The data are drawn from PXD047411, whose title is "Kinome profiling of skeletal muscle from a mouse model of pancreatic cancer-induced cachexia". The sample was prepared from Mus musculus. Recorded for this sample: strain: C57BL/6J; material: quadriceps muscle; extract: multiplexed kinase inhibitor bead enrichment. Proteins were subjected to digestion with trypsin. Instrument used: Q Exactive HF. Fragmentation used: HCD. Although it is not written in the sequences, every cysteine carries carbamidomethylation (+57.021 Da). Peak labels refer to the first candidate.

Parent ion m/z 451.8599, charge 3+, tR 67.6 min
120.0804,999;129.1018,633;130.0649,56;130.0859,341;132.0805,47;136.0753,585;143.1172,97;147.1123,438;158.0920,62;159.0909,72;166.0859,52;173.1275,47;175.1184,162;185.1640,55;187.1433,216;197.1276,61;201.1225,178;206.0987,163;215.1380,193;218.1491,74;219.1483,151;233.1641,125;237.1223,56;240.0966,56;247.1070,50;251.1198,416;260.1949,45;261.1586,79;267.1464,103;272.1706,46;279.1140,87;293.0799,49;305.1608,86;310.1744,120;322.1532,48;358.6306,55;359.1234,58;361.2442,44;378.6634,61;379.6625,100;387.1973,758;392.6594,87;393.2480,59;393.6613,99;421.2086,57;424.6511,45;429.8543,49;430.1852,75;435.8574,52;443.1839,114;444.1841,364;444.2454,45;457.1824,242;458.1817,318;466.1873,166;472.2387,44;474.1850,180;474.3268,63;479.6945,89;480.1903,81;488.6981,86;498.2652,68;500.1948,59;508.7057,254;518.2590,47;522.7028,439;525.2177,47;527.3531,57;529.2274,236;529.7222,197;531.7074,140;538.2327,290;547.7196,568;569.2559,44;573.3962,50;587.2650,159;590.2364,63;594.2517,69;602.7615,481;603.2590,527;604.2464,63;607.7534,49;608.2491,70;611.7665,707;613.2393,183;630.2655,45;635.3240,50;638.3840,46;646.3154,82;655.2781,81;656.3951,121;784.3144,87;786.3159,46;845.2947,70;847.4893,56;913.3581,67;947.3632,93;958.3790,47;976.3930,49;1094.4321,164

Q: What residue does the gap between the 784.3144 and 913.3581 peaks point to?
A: The step is 129.0437; glutamate (E) has residue mass 129.0426 and matches it.

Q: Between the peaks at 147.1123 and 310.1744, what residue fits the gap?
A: They sit 163.0621 apart, and that matches tyrosine (Y) (residue mass 163.0633).

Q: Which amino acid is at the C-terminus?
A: The residue is lysine (K).

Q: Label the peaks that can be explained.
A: 147.1123 y1, 310.1744 y2, 378.6634 y6^2, 784.3144 b7, 913.3581 b8, 129.1018 y1-18, 130.0859 y1-17, 120.0804 imm F, 136.0753 imm Y

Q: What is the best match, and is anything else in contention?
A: FYEGTADEMYK
Chance of being right: 95%
Could also be: n/a

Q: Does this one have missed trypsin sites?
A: The peptide contains none.

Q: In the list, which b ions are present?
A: b7 and b8.

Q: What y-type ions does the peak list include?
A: y1, y2 and y6.

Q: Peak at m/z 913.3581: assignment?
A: The peak at m/z 913.3581 is b8: the first 8 residues (FYEGTADE), charge 1+.